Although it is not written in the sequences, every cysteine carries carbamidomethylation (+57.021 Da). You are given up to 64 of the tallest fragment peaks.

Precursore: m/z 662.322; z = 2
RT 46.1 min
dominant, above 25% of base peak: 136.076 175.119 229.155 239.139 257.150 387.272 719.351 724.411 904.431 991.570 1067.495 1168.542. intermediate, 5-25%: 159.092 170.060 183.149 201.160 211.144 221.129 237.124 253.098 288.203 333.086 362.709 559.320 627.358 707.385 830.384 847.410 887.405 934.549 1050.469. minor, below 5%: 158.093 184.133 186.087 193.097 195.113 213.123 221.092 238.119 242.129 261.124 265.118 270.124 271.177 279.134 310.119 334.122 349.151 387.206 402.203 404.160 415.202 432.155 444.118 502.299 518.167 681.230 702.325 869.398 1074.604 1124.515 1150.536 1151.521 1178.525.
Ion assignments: 175.119: y1+ +R | 288.203: y2+ +L | 387.272: y3+ +V | 502.299: y4+ +D | 559.320: y5+ +G | 719.351: y6+ +C | 847.410: y7+ +Q | 904.431: y8+ +G | 1067.495: y9+ +Y | 1168.542: y10+ +T | 257.150: b2+ +[Acetyl]-IT | 158.093: y1-NH3+ | 271.177: y2-NH3+ | 702.325: y6-NH3+ | 830.384: y7-NH3+ | 415.202: y7-H2O++ | 887.405: y8-NH3+ | 1050.469: y9-NH3+ | 1150.536: y10-H2O+ | 1151.521: y10-NH3+ | 239.139: b2-H2O+ | 402.203: b3-H2O+ | 229.155: a2+ | 186.087: internal GQ | 193.097: internal YG-CO | 221.092: internal YG | 237.124: internal TY-CO | 265.118: internal TY | 333.086: internal CGD | 349.151: internal YGQ | 432.155: internal CGDV | 136.076: immonium Y
Best match: [Acetyl]-ITYGQCGDVLR
ID confidence: 99%
Modified residues: acetylation on the N-terminus; Explained intensity: 75%; Backbone bonds with an ion: 10 of 10; Stretches of unproven order: none
Probable second peptide in the scan: WM[Oxidation]GPIPPAVNAR [z=2] - 334.122: b2+ | 627.358: y6+ | 724.411: y7+ | 934.549: y9+ | 991.570: y10+

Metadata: Sampled organism(s): Homo sapiens. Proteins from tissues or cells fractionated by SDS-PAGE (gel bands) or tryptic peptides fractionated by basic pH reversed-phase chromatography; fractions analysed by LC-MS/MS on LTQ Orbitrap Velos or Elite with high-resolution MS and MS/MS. Experimental condition: clinical group: histologically normal; time: fetal; material: heart; extract: SDS-PAGE gel protein fractionation; method: gel fractionation, LTQ Orbitrap Velos; fraction: 20. Digestion protease: trypsin. Fragmentation technique: HCD.